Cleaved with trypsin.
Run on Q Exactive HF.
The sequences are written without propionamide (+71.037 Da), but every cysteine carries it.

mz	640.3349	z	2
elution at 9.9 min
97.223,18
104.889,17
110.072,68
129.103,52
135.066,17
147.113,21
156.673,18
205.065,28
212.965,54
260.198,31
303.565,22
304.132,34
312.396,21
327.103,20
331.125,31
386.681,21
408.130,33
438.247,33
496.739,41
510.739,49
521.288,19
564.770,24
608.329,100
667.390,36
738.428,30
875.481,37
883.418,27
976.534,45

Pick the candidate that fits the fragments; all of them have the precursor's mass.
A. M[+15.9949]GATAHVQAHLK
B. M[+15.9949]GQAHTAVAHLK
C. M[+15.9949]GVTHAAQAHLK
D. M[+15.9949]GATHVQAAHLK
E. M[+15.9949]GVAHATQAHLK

Select C (M[+15.9949]GVTHAAQAHLK). Counting the matched b and y ions gives 5 for A, 5 for B, 11 for C, 6 for D and 7 for E.

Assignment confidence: high
Peak assignments: {"imm(H)": 110.072, "y1-H2O": 129.103, "b10 2+": 510.739, "y9": 976.534, "y8": 875.481, "y6": 667.390, "b3": 304.132, "y8 2+": 438.247, "y2": 260.198, "y7": 738.428, "b2": 205.065, "b9": 883.418, "y1": 147.113}